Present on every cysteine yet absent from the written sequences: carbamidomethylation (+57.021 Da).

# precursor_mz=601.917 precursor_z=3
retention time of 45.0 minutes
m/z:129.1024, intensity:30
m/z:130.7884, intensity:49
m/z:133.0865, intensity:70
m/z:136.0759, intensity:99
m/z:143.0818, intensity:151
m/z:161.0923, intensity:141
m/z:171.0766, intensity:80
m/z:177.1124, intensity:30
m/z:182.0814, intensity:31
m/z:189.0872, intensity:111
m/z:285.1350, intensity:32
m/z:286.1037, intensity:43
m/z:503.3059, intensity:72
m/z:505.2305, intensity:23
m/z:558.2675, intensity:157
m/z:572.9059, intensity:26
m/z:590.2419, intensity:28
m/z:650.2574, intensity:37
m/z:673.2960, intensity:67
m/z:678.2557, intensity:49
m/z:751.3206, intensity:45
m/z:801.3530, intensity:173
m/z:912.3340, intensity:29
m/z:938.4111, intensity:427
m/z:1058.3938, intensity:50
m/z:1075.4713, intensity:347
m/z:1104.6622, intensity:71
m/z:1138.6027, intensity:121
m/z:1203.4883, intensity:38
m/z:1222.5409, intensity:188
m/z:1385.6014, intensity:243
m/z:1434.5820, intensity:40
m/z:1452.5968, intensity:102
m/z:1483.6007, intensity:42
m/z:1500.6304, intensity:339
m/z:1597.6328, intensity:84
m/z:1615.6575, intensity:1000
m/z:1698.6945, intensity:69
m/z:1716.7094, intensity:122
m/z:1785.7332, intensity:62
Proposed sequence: STDDYFHHQDGYRY [99%]
PTMs: none
Chemical formula: C80H102N22O27
Theoretical neutral mass: 1802.7285 Da
Cleavages seen: 11 of 13
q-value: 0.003
Protein: NEDD4-binding protein 2-like 2 (N4BP2L2, Q92802)
Location: 433-446
Taxon: Homo sapiens
Peak assignments:
- 182.0814: y1 +Y
- 558.2675: y4 +GYR
- 673.2960: y5 +D
- 801.3530: y6 +Q
- 938.4111: y7 +H
- 1075.4713: y8 +H
- 1222.5409: y9 +F
- 1385.6014: y10 +Y
- 1500.6304: y11 +D
- 1615.6575: y12 +D
- 1716.7094: y13 +T
- 572.9059: y13³⁺
- 189.0872: b2 +ST
- 1483.6007: y11-NH3
- 1597.6328: y12-H2O
- 1698.6945: y13-H2O
- 171.0766: b2-H2O
- 286.1037: b3-H2O
- 161.0923: a2
- 285.1350: int(FH)
- 136.0759: imm(Y)

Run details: The analysed material came from Homo sapiens. Cell pellets lysed in detergent buffer, MHC-I complexes immunoprecipitated with W6/32 beads, acid-eluted, peptides desalted on C18 stage tips; nanoLC C18 (56 or 106 min gradient) on Q Exactive HF, positive mode, top-20 DDA. Sample details: strain: Fibro-iPSC; material: cells; treatment: interferon gamma; dose: 40 ng/mL; time: 72 hours; extract: MHC class I immunoprecipitation (W6/32). The peptides were not produced by a protease digestion step. Instrument = Q Exactive HF.